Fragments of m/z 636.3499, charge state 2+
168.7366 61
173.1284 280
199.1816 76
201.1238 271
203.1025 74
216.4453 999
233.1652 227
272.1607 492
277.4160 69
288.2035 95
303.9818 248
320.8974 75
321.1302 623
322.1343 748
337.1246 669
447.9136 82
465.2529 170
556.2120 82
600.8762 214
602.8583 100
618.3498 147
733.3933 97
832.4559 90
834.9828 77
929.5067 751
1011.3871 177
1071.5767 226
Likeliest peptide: SLAAPVDSGVLSR
Confidence: secure
PTMs: none
Chemical formula: C54H94N16O19
Error: -2.3 ppm
Matched intensity: 35%
Bonds covered: 6 of 12
Precursor neutral mass: 1270.685 Da
Annotated peaks: 173.1284 a2; 201.1238 b2; 272.1607 b3; 465.2529 y9^2; 618.3498 y6; 733.3933 y7; 832.4559 y8; 929.5067 y9; 1071.5767 y11

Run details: Sample species: Danio rerio. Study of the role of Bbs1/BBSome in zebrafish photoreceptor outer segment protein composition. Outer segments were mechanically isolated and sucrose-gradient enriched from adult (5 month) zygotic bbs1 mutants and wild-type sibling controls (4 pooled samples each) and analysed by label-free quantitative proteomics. Recorded for this sample: material: photoreceptor outer segments (retina); genotype: wild type sibling; time: adult, 5 months; extract: sucrose gradient enriched outer segments. Enzyme: trypsin. Mass spectrometer: Q Exactive HF. Fragmentation method: HCD.